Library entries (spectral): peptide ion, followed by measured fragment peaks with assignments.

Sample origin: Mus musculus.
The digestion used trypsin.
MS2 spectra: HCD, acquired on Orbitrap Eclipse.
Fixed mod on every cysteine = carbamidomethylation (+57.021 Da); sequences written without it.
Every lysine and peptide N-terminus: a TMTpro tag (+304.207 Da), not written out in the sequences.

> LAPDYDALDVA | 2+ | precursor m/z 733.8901
mz=136.076 int=237 imm. Y
mz=157.134 int=34 AL-CO internal
mz=159.076 int=18 DA-CO internal
mz=181.601 int=21
mz=185.128 int=31 AL internal
mz=187.071 int=25 DA internal
mz=187.108 int=67 DV-CO internal
mz=189.123 int=32 y2
mz=213.087 int=78 PD internal
mz=215.103 int=21 DV internal
mz=229.118 int=34 LD internal
mz=279.098 int=94 DY internal
mz=300.156 int=50 DAL internal
mz=305.215 int=32 whole tag
mz=350.135 int=26 YDA internal
mz=351.211 int=23
mz=376.150 int=27 PDY internal
mz=390.304 int=44 a1
mz=415.182 int=19 DALD internal
mz=418.299 int=288 b1
mz=418.745 int=26
mz=432.743 int=32
mz=461.341 int=32 a2
mz=473.167 int=47
mz=488.333 int=28
mz=489.336 int=1000 b2
mz=490.256 int=47
mz=491.177 int=437 PDYD internal
mz=544.204 int=16
mz=562.215 int=73 PDYDA internal
mz=700.413 int=18
mz=701.416 int=708 b4
mz=701.927 int=26
mz=790.326 int=21
mz=836.484 int=21 a5
mz=864.479 int=75 b5
mz=979.505 int=401 b6
mz=1022.547 int=23 a7
mz=1050.542 int=275 b7
mz=1278.654 int=76 b9
Match confidence: 0.99

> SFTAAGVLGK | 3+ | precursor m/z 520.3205
mz=171.076 int=30
mz=181.598 int=58
mz=181.605 int=35
mz=230.171 int=32
mz=240.196 int=34
mz=255.170 int=30
mz=297.217 int=52
mz=305.215 int=47 whole tag
mz=311.680 int=51
mz=322.690 int=38
mz=325.212 int=55
mz=337.228 int=28
mz=347.198 int=196
mz=356.204 int=91
mz=391.723 int=69
mz=396.249 int=33
mz=406.236 int=30
mz=411.228 int=32
mz=420.233 int=79
mz=451.320 int=164 y1
mz=508.342 int=968 y2
mz=517.308 int=28
mz=539.315 int=80 b2
mz=596.337 int=254
mz=621.426 int=415 y3
mz=622.353 int=114 b3-H2O
mz=640.363 int=169 b3
mz=644.373 int=150
mz=667.411 int=82
mz=693.389 int=38 b4-H2O
mz=695.405 int=467
mz=711.400 int=324 b4
mz=715.411 int=40
mz=772.432 int=29
mz=777.516 int=41 y5
mz=782.438 int=147 b5
mz=794.476 int=50
mz=839.459 int=1000 b6
mz=910.532 int=41 a7
mz=938.528 int=172 b7
Match confidence: 0.99